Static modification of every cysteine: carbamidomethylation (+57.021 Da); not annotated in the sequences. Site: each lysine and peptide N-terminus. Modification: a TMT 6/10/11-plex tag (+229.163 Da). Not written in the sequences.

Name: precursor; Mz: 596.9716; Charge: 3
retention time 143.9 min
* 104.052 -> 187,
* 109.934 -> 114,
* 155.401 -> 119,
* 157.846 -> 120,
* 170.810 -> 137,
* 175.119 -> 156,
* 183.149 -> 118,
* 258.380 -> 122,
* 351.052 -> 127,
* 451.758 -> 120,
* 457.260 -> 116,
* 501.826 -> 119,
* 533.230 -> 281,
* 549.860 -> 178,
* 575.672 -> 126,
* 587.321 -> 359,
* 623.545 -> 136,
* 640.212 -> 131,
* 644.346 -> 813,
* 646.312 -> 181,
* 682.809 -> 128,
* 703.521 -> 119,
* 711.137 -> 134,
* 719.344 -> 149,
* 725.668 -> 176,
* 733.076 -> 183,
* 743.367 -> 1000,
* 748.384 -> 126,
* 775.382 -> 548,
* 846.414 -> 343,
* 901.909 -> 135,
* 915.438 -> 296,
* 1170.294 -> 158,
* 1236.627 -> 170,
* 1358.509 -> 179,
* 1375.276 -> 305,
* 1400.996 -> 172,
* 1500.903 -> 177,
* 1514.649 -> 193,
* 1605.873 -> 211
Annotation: y1 = 175.12; y4 = 533.23; y5 = 646.31; y6 = 743.37; b3 = 587.32; b4 = 644.35; b5 = 775.38; b6 = 846.41; b7-18 = 915.44; Imm-M = 104.05
Putative IDs:
  ELDGMASLPIDENR	99%
Modified residues: only the fixed ones
Elemental formula: C72[13C]4H126N19[15N]O27S
Monoisotopic mass: 1787.8927 Da
Error: +0.2 ppm
Bond coverage: 8 of 13
Protein: Collagen, type VI, alpha (MGAL_10B022863, A0A8B6H779)
Taxon: Mytilus galloprovincialis
Order not shown by the fragments: E1-D3, S7-L8, D11-N13

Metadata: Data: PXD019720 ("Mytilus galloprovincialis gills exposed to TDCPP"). The sample comes from Mytilus galloprovincialis. Experimental condition: run type: fraction series; material: gills; mixed conditions: control, solvent control (acetone) and TDCPP 10 µg/L at 7 and 28 days; extract: high pH reversed-phase peptide fraction; fraction: fraction 2. Cleavage enzyme: trypsin. The mass spectrometer was LTQ Orbitrap Elite.